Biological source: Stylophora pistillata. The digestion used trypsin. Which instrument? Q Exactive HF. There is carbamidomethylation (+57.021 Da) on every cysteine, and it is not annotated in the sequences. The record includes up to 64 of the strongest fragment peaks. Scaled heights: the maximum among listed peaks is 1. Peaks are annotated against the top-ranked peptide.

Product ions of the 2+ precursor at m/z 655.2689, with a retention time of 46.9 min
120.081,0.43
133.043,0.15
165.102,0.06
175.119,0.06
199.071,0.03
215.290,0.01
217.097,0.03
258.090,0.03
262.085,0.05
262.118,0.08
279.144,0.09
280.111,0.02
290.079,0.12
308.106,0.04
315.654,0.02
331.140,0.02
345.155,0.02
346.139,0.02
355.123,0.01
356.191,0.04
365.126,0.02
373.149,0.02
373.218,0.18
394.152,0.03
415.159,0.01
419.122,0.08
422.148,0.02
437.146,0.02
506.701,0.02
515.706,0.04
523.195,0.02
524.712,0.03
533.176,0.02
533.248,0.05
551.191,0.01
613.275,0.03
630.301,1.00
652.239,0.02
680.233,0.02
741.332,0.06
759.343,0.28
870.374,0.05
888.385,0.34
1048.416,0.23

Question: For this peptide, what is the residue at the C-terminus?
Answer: R, arginine.

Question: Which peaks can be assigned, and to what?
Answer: 120.081 imm. F, 133.043 imm. C(cam), 175.119 y1+, 258.090 int PC, 262.085 int CE-CO, 262.118 b3+, 280.111 int FC-CO, 290.079 int CE, 308.106 int FC, 315.654 y5++, 356.191 y3-NH3+, 365.126 int GFC, 373.218 y3+, 394.152 a4+, 419.122 int CEE, 422.148 b4+, 437.146 int FCE, 515.706 y8-H2O++, 523.195 a5+, 524.712 y8++, 533.176 b5-H2O+, 533.248 y4+, 551.191 b5+, 613.275 y5-NH3+, 630.301 y5+, 652.239 a6+, 680.233 b6+, 741.332 y6-H2O+, 759.343 y6+, 870.374 y7-H2O+, 888.385 y7+, 1048.416 y8+

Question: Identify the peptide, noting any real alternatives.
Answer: GGFCEEPCPTR (almost certain, 99%)

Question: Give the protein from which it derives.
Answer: Hemicentin-1 (HMCN1, A0A2B4S520), residues 1471 to 1481.

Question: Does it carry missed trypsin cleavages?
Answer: Missed sites: 0.